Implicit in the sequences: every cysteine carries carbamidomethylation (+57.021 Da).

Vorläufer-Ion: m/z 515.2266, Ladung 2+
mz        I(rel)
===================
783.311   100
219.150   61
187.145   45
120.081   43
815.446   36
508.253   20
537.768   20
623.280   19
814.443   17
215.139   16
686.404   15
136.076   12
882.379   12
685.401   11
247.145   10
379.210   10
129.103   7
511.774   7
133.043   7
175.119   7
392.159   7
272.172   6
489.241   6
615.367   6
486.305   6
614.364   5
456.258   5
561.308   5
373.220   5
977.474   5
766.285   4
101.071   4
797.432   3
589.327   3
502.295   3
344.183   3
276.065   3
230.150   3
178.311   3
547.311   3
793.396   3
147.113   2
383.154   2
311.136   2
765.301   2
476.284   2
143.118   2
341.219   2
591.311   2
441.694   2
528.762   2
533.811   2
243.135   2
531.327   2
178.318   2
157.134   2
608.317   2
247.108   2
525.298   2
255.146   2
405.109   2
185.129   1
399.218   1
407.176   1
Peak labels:
y1	175.119
y3	379.210
y4	508.253
y5	623.280
y6	783.311
y6(2+)	392.159
y7	882.379
y7(2+)	441.694
b2	247.145
b3	407.176
y6-H2O	765.301
y6-NH3	766.285
y6-H2O(2+)	383.154
a2	219.150
CD internal	276.065
CDE internal	405.109
Imm-F	120.081
Imm-C(cam)	133.043
Top hit: FVCDEGFR (99%)
PTMs: only the fixed ones; Chemical formula: C45H64N12O14S; Theoretical neutral mass: 1028.4386 Da; Matched intensity: 51%; Cleavages seen: 6 of 7; Protein: Complement receptor type 1 (CR1, P17927); Organism: Homo sapiens; Residues whose order the peaks leave open: G6-F7

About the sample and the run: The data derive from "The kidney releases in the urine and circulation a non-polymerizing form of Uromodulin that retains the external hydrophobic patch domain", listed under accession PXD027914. Sample species: Homo sapiens. Sample conditions: method: Orbitrap Fusion Lumos, trypsin digest, EThcD. The enzyme used for digestion was trypsin. Ion dissociation was performed by HCD.